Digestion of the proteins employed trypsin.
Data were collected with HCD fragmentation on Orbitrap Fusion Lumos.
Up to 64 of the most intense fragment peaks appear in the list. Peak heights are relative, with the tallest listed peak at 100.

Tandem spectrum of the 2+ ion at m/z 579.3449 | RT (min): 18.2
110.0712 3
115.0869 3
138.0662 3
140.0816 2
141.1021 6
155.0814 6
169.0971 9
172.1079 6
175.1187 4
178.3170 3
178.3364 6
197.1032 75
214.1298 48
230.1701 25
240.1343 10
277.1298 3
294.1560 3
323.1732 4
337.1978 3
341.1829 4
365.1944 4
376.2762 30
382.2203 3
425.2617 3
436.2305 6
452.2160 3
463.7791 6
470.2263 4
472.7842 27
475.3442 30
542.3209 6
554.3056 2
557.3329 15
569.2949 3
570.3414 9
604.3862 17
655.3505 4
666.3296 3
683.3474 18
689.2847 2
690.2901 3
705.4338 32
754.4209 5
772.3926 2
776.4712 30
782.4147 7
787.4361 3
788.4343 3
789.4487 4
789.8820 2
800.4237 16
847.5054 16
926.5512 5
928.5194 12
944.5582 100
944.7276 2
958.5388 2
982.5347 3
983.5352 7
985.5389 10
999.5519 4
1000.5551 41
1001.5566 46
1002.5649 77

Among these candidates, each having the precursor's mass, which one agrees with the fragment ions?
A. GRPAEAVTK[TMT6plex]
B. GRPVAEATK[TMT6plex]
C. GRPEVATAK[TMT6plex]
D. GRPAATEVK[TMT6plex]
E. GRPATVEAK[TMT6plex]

Result: D, GRPAATEVK[TMT6plex]. b and y ions matched: 9 for A, 7 for B, 6 for C, 13 for D and 8 for E.

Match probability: 0.99
Peak assignments:
ion	m/z
int PA-CO	141.1021
int PA	169.0971
b2-NH3	197.1032
b2	214.1298
whole tag	230.1701
int PAA	240.1343
b3-NH3	294.1560
int PAAT	341.1829
b4-NH3	365.1944
y1	376.2762
b4	382.2203
b5-NH3	436.2305
y7-H2O 2+	463.7791
int PAATE	470.2263
y7 2+	472.7842
y2	475.3442
y8-NH3 2+	542.3209
b6	554.3056
int PAATEV	569.2949
precursor-H2O 2+	570.3414
y3	604.3862
a7	655.3505
b7	683.3474
y4	705.4338
a8	754.4209
y5	776.4712
b8	782.4147
y6	847.5054
y7-H2O	926.5512
y7	944.5582